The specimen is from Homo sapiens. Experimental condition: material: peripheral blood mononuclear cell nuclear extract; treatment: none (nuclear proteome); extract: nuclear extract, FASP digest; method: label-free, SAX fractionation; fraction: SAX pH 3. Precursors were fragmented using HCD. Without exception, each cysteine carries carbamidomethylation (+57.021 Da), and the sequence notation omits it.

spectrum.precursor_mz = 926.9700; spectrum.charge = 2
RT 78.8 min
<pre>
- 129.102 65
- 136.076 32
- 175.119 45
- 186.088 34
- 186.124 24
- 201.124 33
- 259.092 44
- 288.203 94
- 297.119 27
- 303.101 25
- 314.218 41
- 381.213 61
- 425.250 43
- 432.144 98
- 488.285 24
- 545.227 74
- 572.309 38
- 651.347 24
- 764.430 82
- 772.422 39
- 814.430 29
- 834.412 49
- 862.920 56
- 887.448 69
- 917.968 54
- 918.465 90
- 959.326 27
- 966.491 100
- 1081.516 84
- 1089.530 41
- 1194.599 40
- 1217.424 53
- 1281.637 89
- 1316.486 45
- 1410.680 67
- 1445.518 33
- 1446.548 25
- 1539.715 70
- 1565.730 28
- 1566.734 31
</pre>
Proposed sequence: KGKEESLDSDLYAELR
Confidence: 99%
Modifications: none; Elemental formula: C79H129N21O30; Error: +2.2 ppm; Species: Homo sapiens; Precursor neutral mass: 1851.925 Da; Order not shown by the fragments: S9-D10, A13-E14
Peak annotations:
175.12: y1
288.20: y2
488.29: y4
651.35: y5
764.43: y6
966.49: y8
1081.52: y9
1194.60: y10
1281.64: y11
1410.68: y12
1539.72: y13
834.41: y14^2+
862.92: y15^2+
186.12: b2
314.22: b3
572.31: b5
772.42: b7
887.45: b8
1565.73: b14
425.25: b4-H2O
917.97: precursor-H2O^2+
918.47: precursor-NH3^2+
201.12: internal SL
259.09: internal EE
136.08: imm Y
1566.73: b14 M+1